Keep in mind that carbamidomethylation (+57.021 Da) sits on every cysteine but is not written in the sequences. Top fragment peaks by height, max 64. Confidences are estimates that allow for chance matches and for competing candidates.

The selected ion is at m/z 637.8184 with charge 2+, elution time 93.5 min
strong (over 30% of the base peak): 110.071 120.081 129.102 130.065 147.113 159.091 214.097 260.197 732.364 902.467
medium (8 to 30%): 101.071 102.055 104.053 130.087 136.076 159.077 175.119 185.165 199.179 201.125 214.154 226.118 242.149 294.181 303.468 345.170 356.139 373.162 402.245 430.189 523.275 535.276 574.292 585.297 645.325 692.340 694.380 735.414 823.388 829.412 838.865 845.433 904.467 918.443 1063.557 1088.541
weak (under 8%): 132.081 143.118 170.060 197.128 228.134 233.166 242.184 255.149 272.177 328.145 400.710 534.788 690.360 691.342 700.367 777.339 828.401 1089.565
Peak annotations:
101.071  imm(Q)
159.091  imm(W)
175.119  y1
345.170  a2
373.162  b2
402.245  y3
430.189  b3
574.292  y5
645.325  y6
732.364  y7
845.433  y8
902.467  y9
1088.541  y10
Possible identities:
  WWGISAGDQVR, 0.99
Calculated mass: 1273.6204 Da
Explained intensity: 36%
Bond coverage: 8 of 10

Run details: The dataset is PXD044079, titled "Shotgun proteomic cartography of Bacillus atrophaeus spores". The sample is from Bacillus atrophaeus ATCC 9372. Conditions of this sample: strain: ATCC 9372; material: spores; extract: SDS-PAGE single band, trypsin digest. Digestion: trypsin. These spectra were measured on Q Exactive HF.